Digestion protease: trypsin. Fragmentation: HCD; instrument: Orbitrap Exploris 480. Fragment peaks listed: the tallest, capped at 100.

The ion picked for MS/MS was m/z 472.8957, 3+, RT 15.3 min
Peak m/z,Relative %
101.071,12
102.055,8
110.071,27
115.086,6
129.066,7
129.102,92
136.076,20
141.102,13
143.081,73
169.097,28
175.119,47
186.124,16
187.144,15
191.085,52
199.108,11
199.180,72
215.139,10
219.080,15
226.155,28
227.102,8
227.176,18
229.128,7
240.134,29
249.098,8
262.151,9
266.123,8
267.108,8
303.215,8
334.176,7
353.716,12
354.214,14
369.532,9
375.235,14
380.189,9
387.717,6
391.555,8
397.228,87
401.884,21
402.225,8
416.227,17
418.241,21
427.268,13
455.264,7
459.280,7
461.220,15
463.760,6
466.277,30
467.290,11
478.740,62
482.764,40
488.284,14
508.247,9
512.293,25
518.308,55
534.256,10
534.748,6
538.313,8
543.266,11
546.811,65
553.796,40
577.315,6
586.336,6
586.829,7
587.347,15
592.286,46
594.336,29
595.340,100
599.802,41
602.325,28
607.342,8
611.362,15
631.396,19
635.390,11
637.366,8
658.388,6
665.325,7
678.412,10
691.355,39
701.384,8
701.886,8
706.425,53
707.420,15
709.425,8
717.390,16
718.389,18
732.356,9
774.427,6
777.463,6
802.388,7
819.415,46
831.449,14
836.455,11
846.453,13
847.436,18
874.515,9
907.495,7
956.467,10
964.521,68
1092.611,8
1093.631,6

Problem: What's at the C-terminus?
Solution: It is arginine (R).

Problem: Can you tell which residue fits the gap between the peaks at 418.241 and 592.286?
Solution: Between the peaks lies a gap of 174.045, matching cysteine (C) with propionamide, for which the residue mass is 174.046.

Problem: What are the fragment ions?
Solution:
101.07	imm. Q
102.06	imm. E
110.07	imm. H
175.12	y1
191.09	a2
219.08	b2
418.24	y4
478.74	y8++
508.25	int LEHQ
534.26	y9-H2O++
534.75	y9-NH3++
543.27	y9++
592.29	y5
599.80	y10++
665.33	y11++
691.36	y6
802.39	y7-NH3
819.42	y7
956.47	y8

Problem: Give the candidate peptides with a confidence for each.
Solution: SMLEHQVC[+71.0371]GSVR
Estimated probability: 90%

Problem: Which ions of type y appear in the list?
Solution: y1, y4, y5, y6, y7, y8, y9, y10 and y11.